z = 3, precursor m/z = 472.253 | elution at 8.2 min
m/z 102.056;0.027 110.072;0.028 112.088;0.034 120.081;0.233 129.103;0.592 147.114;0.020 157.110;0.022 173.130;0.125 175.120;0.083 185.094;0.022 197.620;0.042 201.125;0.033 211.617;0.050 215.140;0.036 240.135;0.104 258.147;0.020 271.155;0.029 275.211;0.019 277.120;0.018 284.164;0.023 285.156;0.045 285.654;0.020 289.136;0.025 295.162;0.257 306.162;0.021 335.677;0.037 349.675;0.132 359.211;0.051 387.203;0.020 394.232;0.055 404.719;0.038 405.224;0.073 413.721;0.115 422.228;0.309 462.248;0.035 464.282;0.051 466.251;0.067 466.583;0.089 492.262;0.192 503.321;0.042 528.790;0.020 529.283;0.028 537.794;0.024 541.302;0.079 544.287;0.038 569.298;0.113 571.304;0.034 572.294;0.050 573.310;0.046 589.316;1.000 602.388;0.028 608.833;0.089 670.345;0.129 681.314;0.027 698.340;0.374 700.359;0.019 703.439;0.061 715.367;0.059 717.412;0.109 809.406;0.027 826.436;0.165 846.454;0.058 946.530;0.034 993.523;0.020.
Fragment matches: immonium E (102.056), immonium H (110.072), immonium R-NH3 (112.088), immonium F (120.081), y1-H2O (157.110), y1 (175.120), internal PS (185.094), b3^2 (211.617), internal EK-H2O (240.135), internal EK (258.147), internal FE (277.120), internal PSV (284.164), b4^2 (285.156), y2-NH3 (289.136), y5^2 (295.162), y2 (306.162), b5^2 (349.675), y6^2 (359.211), a3 (394.232), b6-H2O^2 (404.719), b6^2 (413.721), b3 (422.228), b7^2 (462.248), p-H2O^3 (466.251), p-NH3^3 (466.583), y4 (492.262), a4 (541.302), b4 (569.298), y5-H2O (571.304), y5-NH3 (572.294), y5 (589.316), a5 (670.345), b5-NH3 (681.314), b5 (698.340), y6 (717.412), b6-NH3 (809.406), b6 (826.436), y7 (846.454), y8 (993.523)
Best candidate: RQHFEKPSVMR
P(correct): 99%
Share of listed intensity explained: 73% | Bond coverage: 7 of 10 | Source protein: Small ribosomal subunit protein bS21 (rpsU, A0A4P6HKP4) | Position in protein: 35-45 | Residues the ladder does not order: R1-H3, S8-V9

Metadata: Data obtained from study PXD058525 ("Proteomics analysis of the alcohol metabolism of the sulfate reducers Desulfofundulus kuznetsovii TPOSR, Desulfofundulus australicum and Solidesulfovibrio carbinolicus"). Conditions of this sample: material: cells; genotype: wild type; treatment: electron donor: ethanol; dose: 20 mM; medium: sulfate basal medium with cobalt and vitamin B12; time: mid-exponential phase. Digestion protease: trypsin. Peptides were fragmented with HCD and the spectra were recorded on Orbitrap Exploris 480.